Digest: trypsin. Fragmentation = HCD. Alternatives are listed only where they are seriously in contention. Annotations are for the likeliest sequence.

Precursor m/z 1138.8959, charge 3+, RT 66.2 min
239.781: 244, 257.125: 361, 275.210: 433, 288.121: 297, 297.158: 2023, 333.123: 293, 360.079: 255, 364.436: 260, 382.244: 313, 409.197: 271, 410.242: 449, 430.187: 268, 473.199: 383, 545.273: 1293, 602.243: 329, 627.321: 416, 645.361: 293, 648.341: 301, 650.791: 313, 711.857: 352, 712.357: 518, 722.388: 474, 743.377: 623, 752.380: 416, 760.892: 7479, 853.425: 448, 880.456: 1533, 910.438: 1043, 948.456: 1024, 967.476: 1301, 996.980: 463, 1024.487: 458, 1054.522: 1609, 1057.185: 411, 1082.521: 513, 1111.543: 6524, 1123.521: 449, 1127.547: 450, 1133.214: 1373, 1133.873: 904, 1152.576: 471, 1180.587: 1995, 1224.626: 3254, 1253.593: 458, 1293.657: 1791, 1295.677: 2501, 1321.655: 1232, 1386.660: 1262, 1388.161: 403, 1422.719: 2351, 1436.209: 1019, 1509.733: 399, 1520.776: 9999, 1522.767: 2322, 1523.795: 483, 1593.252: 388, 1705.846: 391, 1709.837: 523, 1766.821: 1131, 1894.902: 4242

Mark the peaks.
{"257.125": "int. AGQ", "275.210": "y2", "288.121": "int. SEA", "297.158": "int. PQA", "333.123": "int. MSN", "410.242": "int. PQAL", "545.273": "b5", "627.321": "b6-NH3", "648.341": "y13++", "711.857": "b13++", "712.357": "y14++", "722.388": "y6", "752.380": "y15-NH3++", "760.892": "y15++", "853.425": "y17++", "880.456": "y8", "910.438": "b8", "967.476": "y9", "996.980": "y20++", "1024.487": "b9", "1054.522": "y10", "1111.543": "y11", "1133.214": "precursor-NH3+++", "1152.576": "b22++", "1180.587": "b11", "1224.626": "y12", "1293.657": "b12", "1295.677": "y13", "1321.655": "y26++", "1422.719": "b13", "1509.733": "b14", "1520.776": "y15", "1705.846": "y17", "1709.837": "b16", "1766.821": "b17", "1894.902": "b18"}

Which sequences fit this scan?
VMSNLVEHNGVLESEAGQPQALGSSGTC(+57.02)SSLKK (almost certain, 99%)